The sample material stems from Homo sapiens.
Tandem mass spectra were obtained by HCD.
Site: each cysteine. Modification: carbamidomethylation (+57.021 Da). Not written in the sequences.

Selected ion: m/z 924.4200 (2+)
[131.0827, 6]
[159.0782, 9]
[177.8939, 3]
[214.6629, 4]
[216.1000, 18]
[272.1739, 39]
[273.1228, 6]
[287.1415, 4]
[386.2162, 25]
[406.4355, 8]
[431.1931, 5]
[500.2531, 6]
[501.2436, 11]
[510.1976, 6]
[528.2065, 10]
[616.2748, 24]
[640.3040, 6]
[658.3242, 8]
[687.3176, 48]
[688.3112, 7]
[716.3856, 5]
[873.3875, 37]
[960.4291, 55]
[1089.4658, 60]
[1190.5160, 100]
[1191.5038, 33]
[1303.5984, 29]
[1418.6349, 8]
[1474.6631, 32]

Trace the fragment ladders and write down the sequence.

For precursor m/z 924.4200 and charge 2+: neutral mass 1846.825 Da.

In the y series, reading runs from the C-terminus and begins at water plus a proton (19.018):
y2 272.1739: +253.1561 = a gap, perhaps P + R
y3 386.2162: +114.0423 = N
y4 501.2436: +115.0274 = D
y5 616.2748: +115.0312 = D
y6 687.3176: +71.0428 = A
y7 873.3875: +186.0699 = W
y8 960.4291: +87.0416 = S
y9 1089.4658: +129.0367 = E
y10 1190.5160: +101.0502 = T
y11 1303.5984: +113.0824 = L/I
y13 1474.6631: +171.0647 = a gap, perhaps G + N
Between the last y ion and the whole peptide (MH+): 373.17 = residues not identified by this step

b ions: N-terminus first, starting mass one proton (1.007):
b2 159.0782: +158.0709 = a gap, perhaps A + S, or G + T
b(n) 431.1931: +272.1149 = residues not identified by this step
b(n) 658.3242: +227.1311 = a gap, perhaps A + R, or L/I + N, or Q + V

b 159.0782 plus y 1474.6631 differs from the neutral mass plus two protons by 215.10 = a gap, perhaps N + T, or Q + S
b 431.1931 plus y 1474.6631 differs from the neutral mass plus two protons by 57.02 = G
b 431.1931 plus y 1303.5984 differs from the neutral mass plus two protons by 114.05 = N

Combined: [158.0709 Da][215.10 Da]GNLTESWADDN[253.1561 Da]. These steps give only the mass of each gap. Mass does not tell L from I, so L stands for either.

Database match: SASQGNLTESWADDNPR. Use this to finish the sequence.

158.0709 = SA (calculated 158.069)
215.10 = SQ (calculated 215.091)
253.1561 = PR (calculated 253.154)
Peptide mass: 1846.808 Da (calculated).

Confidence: 0.99
Matched peaks: 272.17 [y2 +PR] | 386.22 [y3 +N] | 501.24 [y4 +D] | 616.27 [y5 +D] | 687.32 [y6 +A] | 873.39 [y7 +W] | 960.43 [y8 +S] | 1089.47 [y9 +E] | 1190.52 [y10 +T] | 1303.60 [y11 +L] | 1474.66 [y13 +GN] | 159.08 [b2 +SA] | 431.19 [b5 +SQG] | 658.32 [b7 +NL] | 528.21 [b6-NH3] | 640.30 [b7-H2O] | 131.08 [a2] | 216.10 [int SQ] | 273.12 [int SQG]